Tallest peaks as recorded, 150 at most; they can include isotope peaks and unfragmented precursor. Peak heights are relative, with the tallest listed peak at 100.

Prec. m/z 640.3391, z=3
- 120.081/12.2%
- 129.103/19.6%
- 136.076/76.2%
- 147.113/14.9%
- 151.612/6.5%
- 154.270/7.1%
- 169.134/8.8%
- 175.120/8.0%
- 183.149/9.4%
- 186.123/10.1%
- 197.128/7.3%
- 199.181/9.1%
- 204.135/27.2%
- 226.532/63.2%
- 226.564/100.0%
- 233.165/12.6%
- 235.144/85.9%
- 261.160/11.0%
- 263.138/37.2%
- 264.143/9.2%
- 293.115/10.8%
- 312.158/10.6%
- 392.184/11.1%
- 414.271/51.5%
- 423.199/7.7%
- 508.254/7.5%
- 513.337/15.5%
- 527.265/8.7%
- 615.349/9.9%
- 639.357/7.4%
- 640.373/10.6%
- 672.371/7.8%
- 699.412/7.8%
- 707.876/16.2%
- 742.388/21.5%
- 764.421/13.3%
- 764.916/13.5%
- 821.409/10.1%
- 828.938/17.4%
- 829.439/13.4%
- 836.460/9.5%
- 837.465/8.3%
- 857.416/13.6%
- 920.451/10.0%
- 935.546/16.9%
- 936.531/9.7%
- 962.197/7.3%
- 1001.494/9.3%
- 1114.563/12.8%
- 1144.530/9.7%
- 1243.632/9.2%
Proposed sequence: VYELADGHVVHADVPIGK (very strong)
Modified residues: none
Mass error: +0.3 ppm
Intensity explained: 56%
Bond coverage: 10 of 17
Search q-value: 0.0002
Precursor neutral mass: 1917.995 Da
Residues whose order the peaks leave open: V1-Y2, A5-V9, A12-D13, P15-I16
Annotation: 235.144 a2, 136.076 immonium Y, 414.271 y4, 263.138 b2, 204.135 y2, 129.103 y1-18, 828.938 y16^2, 935.546 y9, 707.876 y14^2, 513.337 y5, 147.113 y1, 764.916 y15^2 M+1, 829.439 y16^2 M+1, 764.421 y15^2, 392.184 b3, 293.115 int YE, 312.158 int DVP, 186.123 y2-18, 836.460 y8, 264.143 b2 M+1, 169.134 int VP-28, 837.465 y8 M+1, 699.412 y7, 423.199 int VHAD, 197.128 int VP

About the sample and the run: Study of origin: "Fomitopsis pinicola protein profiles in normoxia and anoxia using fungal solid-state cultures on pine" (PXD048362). Sample organism: Fomitopsis pinicola. Proteolysis was carried out with trypsin. Tandem mass spectra were obtained on Orbitrap Exploris 480.